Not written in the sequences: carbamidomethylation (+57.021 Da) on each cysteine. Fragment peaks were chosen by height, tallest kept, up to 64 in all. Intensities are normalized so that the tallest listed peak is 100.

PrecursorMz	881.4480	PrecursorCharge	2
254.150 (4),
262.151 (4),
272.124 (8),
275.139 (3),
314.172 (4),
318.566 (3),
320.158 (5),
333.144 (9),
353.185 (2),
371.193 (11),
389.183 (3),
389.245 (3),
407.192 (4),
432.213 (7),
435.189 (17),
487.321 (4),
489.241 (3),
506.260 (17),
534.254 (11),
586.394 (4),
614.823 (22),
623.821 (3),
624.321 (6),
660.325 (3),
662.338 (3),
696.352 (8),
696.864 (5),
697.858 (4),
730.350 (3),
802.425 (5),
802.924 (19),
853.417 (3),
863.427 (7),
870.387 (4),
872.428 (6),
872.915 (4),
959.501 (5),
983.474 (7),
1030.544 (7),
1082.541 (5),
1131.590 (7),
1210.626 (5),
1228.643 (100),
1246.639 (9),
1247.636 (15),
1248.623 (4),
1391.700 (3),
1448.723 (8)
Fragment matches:
y4	487.321
y5 +V	586.394
y8 +DEE	959.501
y9 +A	1030.544
y10 +T	1131.590
y11 +P	1228.643
y11²⁺	614.823
y12 +Y	1391.700
y12²⁺	696.352
y13 +G	1448.723
b3 +VDV	314.172
b4 +G	371.193
b5 +Y	534.254
y11-H2O	1210.626
b4-H2O	353.185
a5	506.260
p-H2O²⁺	872.428
int. DVG	272.124
int. VGY	320.158
int. DVGY	435.189
Top candidate: VDVGYPTADEEVQIVK - 99%
Calculated monoisotopic mass: 1760.8832 Da; Intensity explained: 62%; Source protein: ATPase, AAA family (MXAN_6610, Q1CXZ5); Protein positions: 195-210; Species: Myxococcus xanthus; Neutral mass: 1760.881 Da; Cleavage: one end was not made by the enzyme

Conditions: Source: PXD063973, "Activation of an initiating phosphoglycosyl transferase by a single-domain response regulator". Organism: Myxococcus xanthus DK 1622. Recorded for this sample: strain: DK1622 background; material: cells. Protease: trypsin. The instrument in this experiment was Orbitrap Exploris 480; ions were fragmented by HCD.